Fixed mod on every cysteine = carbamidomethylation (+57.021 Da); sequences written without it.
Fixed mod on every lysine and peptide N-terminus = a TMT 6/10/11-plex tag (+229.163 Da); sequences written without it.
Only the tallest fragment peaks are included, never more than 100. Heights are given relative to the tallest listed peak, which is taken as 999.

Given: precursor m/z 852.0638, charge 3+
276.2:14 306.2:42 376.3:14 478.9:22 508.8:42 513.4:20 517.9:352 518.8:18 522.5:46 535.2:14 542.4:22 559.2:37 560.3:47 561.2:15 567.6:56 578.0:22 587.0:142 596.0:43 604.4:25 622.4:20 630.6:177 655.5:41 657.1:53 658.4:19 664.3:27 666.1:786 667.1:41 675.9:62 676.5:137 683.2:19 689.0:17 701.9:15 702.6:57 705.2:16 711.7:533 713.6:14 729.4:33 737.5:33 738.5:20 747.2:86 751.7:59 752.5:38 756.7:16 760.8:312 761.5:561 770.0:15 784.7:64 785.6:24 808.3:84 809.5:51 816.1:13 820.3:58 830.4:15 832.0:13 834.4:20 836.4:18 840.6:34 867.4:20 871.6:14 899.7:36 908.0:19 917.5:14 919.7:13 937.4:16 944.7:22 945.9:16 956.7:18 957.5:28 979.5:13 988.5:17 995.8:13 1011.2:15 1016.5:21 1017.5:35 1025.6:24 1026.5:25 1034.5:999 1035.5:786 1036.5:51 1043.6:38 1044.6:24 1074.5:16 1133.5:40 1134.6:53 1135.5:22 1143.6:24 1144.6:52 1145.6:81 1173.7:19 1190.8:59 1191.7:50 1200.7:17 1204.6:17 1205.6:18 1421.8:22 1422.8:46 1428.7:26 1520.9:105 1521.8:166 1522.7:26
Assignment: ALQLEDGSFCAVPEGSENDMR 99%
Mods: only the fixed ones; Chemical formula: C103[13C]4H169N28[15N]O39S2; Monoisotopic mass: 2553.1678 Da; Precursor mass error: +0.7 ppm; Intensity explained: 49%; From protein: Geranylgeranyl transferase type-1 subunit beta (PGGT1B, P53609); Residues: 153-173; Species: Homo sapiens; Order not fixed by the main ion series: A1-Q3, G7-S8, F9-A11, P13-E14, G15-S16, E17-D19, M20-R21
Assignments: 306.2 is y2; 664.3 is y5; 808.3 is y7; 1034.5 is y9; 517.9 is y9(2+); 1133.5 is y10; 567.6 is y10(2+); 542.4 is b3; 655.5 is b4; 784.7 is b5; 899.7 is b6; 1043.6 is b8; 1421.8 is b11; 711.7 is b11(2+); 1520.9 is b12; 760.8 is b12(2+); 1016.5 is y9-H2O; 1025.6 is b8-H2O; 587.0 is b9-H2O(2+); 785.6 is b5 iso1; 1035.5 is y9 iso1; 1044.6 is b8 iso1

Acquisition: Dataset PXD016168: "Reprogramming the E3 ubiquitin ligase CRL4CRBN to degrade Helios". The sample derives from Homo sapiens. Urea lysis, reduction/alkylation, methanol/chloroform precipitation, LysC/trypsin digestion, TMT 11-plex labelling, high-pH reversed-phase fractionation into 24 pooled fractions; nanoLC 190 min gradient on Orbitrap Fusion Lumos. Sample details: run type: fraction series; strain: Jurkat; material: cells; health: T-cell acute lymphoblastic leukemia cell line; time: 4 hours; tmt channels: vehicle (DMSO) x3, ALV1 1 µM, ALV2 1 µM; fraction: 22. Enzyme used for proteolysis: trypsin. For these measurements the instrument was Orbitrap Fusion Lumos and fragmentation was done by CID. MS2 resolution: low (0.5 m/z tolerance).